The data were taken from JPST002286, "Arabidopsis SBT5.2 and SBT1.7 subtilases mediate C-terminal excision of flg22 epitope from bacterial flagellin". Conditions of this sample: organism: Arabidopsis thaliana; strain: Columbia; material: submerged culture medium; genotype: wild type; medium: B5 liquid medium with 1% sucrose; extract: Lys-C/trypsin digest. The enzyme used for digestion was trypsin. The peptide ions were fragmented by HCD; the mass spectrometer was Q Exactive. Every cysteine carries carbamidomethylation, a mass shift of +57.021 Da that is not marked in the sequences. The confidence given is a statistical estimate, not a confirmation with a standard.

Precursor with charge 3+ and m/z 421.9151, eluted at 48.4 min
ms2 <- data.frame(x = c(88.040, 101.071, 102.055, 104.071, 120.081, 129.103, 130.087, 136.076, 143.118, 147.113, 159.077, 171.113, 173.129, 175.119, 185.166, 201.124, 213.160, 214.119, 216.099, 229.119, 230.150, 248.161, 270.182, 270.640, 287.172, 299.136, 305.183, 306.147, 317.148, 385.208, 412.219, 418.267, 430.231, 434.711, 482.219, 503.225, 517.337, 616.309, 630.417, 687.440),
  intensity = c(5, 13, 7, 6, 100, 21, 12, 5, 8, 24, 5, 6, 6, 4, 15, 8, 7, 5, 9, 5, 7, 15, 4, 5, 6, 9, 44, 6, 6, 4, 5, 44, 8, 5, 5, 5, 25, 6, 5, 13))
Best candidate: ISQTFGLVIGTK
P(correct): 99%
Competing matches: none
Modifications: none | Explained intensity: 88% | Cleavages seen: 9 of 11 | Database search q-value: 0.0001
Fragment annotation: imm(Q) = 101.07 | imm(F) = 120.08 | y1-H2O = 129.10 | y1-NH3 = 130.09 | internal GL-CO = 143.12 | y1 = 147.11 | internal GT = 159.08 | internal GL = 171.11 | a2 = 173.13 | internal LV-CO = 185.17 | b2 = 201.12 | internal LV = 213.16 | internal SQ = 216.10 | y2-H2O = 230.15 | y2 = 248.16 | internal GLV = 270.18 | y3-H2O = 287.17 | internal SQT-H2O = 299.14 | y3 = 305.18 | internal TFG = 306.15 | internal SQT = 317.15 | b4-H2O = 412.22 | y4 = 418.27 | b4 = 430.23 | y5 = 517.34 | b6-H2O = 616.31 | y6 = 630.42 | y7 = 687.44